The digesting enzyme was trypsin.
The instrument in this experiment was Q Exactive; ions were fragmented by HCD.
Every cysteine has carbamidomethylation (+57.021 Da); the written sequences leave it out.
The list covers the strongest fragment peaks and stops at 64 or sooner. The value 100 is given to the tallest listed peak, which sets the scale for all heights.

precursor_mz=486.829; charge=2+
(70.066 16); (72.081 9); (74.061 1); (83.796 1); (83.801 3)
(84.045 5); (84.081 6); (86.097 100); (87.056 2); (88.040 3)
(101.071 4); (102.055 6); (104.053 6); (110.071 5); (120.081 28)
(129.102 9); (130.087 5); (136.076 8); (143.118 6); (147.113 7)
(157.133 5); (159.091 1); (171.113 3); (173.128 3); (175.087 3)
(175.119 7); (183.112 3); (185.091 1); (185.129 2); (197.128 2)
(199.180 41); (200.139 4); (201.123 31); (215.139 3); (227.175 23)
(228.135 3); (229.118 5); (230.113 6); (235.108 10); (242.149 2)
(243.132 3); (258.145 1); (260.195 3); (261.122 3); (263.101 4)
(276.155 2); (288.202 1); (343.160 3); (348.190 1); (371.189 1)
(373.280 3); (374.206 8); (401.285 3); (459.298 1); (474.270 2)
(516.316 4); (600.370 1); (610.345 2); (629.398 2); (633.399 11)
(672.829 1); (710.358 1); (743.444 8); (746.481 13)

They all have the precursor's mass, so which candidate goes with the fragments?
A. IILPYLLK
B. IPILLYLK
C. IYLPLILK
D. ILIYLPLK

Candidate A, IILPYLLK. How many b and y ions match? 7 for A, 2 for B, 4 for C and 5 for D.

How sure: 0.90
Fragment ions:
* 147.113 = y1
* 260.195 = y2
* 373.280 = y3
* 633.399 = y5
* 746.481 = y6
* 227.175 = b2
* 600.370 = b5
* 129.102 = y1-H2O
* 130.087 = y1-NH3
* 199.180 = a2
* 261.122 = int. PY
* 374.206 = int. LPY
* 70.066 = P immonium
* 84.081 = K-NH3 immonium
* 86.097 = L/I immonium
* 136.076 = Y immonium